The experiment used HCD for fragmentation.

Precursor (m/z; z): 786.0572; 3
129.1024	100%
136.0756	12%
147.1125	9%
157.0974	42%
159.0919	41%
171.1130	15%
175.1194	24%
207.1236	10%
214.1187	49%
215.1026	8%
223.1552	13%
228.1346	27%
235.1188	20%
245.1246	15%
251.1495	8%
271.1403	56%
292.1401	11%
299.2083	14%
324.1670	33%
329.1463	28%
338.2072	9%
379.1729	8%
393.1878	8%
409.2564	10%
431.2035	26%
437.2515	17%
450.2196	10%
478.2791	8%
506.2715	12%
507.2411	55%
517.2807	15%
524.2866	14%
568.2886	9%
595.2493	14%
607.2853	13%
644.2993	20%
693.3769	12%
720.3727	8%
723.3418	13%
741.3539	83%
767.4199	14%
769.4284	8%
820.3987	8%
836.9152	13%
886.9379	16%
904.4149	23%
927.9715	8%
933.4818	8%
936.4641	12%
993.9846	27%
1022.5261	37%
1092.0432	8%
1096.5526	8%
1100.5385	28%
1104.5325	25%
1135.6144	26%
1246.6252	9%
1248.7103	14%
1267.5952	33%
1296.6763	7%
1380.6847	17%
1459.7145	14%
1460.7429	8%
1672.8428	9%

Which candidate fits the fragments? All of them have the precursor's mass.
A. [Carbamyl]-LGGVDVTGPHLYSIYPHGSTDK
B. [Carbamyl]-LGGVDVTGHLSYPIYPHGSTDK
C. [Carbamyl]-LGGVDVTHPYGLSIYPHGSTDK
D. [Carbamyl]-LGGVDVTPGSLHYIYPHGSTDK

Answer: A
In terms of matched b and y ions, the counts are 16 for A, 13 for B, 14 for C and 13 for D.

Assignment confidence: 99%
Fragment annotation:
mz,ion
147.1125,y1
450.2196,y4
507.2411,y5
644.2993,y6
741.3539,y7
904.4149,y8
1104.5325,y10
1267.5952,y11
1380.6847,y12
886.9379,y16^2
936.4641,y17^2
993.9846,y18^2
1100.5385,y21^2
157.0974,b1
214.1187,b2
271.1403,b3
723.3418,y7-H2O
129.1024,a1
207.1236,internal-PH-CO
215.1026,internal-VD
223.1552,internal-HL-CO
235.1188,internal-PH
251.1495,internal-HL
292.1401,internal-GPH
329.1463,internal-GGVD
379.1729,internal-PHGS
393.1878,internal-TGPH
595.2493,internal-PHGSTD
136.0756,immonium Y